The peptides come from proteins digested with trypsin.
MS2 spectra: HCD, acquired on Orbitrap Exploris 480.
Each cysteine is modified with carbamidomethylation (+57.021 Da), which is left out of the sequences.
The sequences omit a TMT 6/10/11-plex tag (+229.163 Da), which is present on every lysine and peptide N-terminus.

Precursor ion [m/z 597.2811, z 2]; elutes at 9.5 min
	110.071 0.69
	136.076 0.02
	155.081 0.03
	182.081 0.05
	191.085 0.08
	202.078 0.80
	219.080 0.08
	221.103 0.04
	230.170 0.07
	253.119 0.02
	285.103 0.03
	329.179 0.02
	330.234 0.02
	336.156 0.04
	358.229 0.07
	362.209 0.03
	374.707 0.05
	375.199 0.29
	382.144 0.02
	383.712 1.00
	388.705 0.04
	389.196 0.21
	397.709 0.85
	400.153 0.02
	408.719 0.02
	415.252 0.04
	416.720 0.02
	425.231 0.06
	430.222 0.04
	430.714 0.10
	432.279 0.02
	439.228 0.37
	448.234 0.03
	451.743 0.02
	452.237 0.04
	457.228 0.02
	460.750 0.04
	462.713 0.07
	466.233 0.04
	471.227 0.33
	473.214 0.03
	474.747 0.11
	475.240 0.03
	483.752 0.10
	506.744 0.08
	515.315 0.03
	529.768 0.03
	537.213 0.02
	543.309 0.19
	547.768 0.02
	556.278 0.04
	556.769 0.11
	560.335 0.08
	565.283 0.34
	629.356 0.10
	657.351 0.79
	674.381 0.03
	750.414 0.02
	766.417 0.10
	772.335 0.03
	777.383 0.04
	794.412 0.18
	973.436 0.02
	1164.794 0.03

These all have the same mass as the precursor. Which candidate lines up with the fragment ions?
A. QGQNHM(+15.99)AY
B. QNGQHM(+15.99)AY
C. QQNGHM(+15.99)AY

Candidate A. Matches among the b and y ions: 12 for A, 10 for B and 10 for C.

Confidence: 0.99
Ions assigned:
  110.071 immonium H
  136.076 immonium Y
  182.081 y1
  191.085 int M(+15.99)A-CO
  219.080 int M(+15.99)A
  230.170 tag ion
  253.119 y2
  285.103 int HM(+15.99)
  330.234 a1
  336.156 y3-CH4SO
  358.229 b1
  382.144 y3-H2O
  388.705 b5-H2O 2+
  389.196 b5-NH3 2+
  397.709 b5 2+
  400.153 y3
  415.252 b2
  462.713 b6-NH3 2+
  471.227 b6 2+
  473.214 y4-CH4SO
  506.744 b7 2+
  515.315 a3
  537.213 y4
  543.309 b3
  565.283 prec-CH4SO 2+
  629.356 a4
  657.351 b4
  766.417 a5
  772.335 y7-CH4SO
  777.383 b5-NH3
  794.412 b5